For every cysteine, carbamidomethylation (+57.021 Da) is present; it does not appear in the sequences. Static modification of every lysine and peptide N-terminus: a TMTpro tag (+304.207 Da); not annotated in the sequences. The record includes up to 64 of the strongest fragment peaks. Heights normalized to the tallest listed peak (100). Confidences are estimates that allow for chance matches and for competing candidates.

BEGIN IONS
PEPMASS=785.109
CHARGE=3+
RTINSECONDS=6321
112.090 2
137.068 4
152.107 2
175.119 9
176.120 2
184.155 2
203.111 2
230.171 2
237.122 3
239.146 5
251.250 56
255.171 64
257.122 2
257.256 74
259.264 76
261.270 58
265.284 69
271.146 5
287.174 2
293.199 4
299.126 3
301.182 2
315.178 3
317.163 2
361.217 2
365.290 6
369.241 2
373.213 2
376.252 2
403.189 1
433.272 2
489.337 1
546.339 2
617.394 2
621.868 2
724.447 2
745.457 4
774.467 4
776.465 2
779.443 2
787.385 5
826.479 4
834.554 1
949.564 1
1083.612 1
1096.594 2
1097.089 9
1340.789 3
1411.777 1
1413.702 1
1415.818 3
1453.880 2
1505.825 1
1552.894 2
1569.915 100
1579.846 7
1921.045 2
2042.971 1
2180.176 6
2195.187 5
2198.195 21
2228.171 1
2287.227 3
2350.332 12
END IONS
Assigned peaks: 175.119 is y1, 834.554 is y4, 949.564 is y5, 1579.846 is y11, 1921.045 is y14, 433.272 is b1, 774.467 is b4, 779.443 is precursor-NH3 3+, 176.120 is y1 iso1
Assignment: QLLDSGVCQVDKLNR [90%]
Mods: only the fixed ones
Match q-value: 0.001
Neutral mass: 2352.305 Da

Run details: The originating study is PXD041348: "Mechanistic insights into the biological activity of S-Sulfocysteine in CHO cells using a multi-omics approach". Source organism: Cricetulus griseus. Experimental condition: run type: fraction series; strain: CHO-K1 GS; material: cells; extract: tryptic peptides, high pH reversed-phase fraction; fraction: fraction 3. The sample was digested using trypsin. Mass spectrometer: timsTOF Pro.